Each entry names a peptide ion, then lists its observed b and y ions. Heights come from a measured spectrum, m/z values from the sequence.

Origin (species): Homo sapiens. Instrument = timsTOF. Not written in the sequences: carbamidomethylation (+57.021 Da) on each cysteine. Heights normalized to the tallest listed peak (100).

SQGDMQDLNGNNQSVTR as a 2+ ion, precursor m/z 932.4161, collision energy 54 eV
mz:276.1666 int:45 (y2)
mz:375.2350 int:43 (y3)
mz:388.1463 int:39 (b4)
mz:462.2671 int:100 (y4)
mz:519.1868 int:45 (b5)
mz:590.3256 int:82 (y5)
mz:647.2454 int:55 (b6)
mz:704.3686 int:20 (y6)
mz:762.2723 int:40 (b7)
mz:818.4115 int:32 (y7)
mz:875.3564 int:28 (b8)
mz:875.4330 int:16 (y8)
mz:989.4759 int:75 (y9)
mz:1102.5599 int:41 (y10)
mz:1160.4636 int:30 (b11)
mz:1217.5869 int:6 (y11)
mz:1345.6455 int:37 (y12)
mz:1476.6859 int:31 (y13)
mz:1591.7129 int:22 (y14)
mz:1648.7344 int:6 (y15)

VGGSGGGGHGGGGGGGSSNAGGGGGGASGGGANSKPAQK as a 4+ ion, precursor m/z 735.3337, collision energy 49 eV
mz:346.2085 int:55 (y3)
mz:443.2613 int:60 (y4)
mz:507.7700 int:100 (y11++)
mz:551.2860 int:57 (y12++)
mz:571.3562 int:51 (y5)
mz:620.2585 int:83 (b18++)
mz:666.2954 int:46 (b9)
mz:757.8690 int:55 (y19++)
mz:772.4312 int:43 (y7)
mz:780.3383 int:46 (b11)
mz:894.3813 int:15 (b13)
mz:900.4897 int:34 (y9)
mz:957.5112 int:47 (y10)
mz:1008.4242 int:34 (b15)
mz:1014.5327 int:38 (y11)
mz:1065.4457 int:64 (b16)
mz:1101.5647 int:28 (y12)
mz:1172.6018 int:29 (y13)
mz:1391.6152 int:6 (y37++)

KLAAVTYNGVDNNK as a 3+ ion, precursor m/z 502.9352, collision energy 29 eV
mz:261.1557 int:75 (y2)
mz:375.1987 int:44 (y3)
mz:384.2605 int:33 (b4)
mz:483.3289 int:41 (b5)
mz:490.2256 int:99 (y4)
mz:584.3766 int:10 (b6)
mz:589.2940 int:100 (y5)
mz:646.3155 int:50 (y6)
mz:747.4399 int:60 (b7)
mz:760.3584 int:54 (y7)
mz:923.4218 int:8 (y8)

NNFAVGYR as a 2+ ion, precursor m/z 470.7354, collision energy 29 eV
mz:229.0931 int:23 (b2)
mz:338.1823 int:20 (y2)
mz:376.1615 int:21 (b3)
mz:395.2037 int:59 (y3)
mz:494.2722 int:60 (y4)
mz:565.3093 int:100 (y5)
mz:712.3777 int:42 (y6)
mz:826.4206 int:26 (y7)

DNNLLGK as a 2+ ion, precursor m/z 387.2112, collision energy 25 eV
mz:204.1343 int:75 (y2)
mz:317.2183 int:100 (y3)
mz:344.1201 int:82 (b3)
mz:430.3024 int:73 (y4)
mz:544.3453 int:97 (y5)
mz:658.3882 int:52 (y6)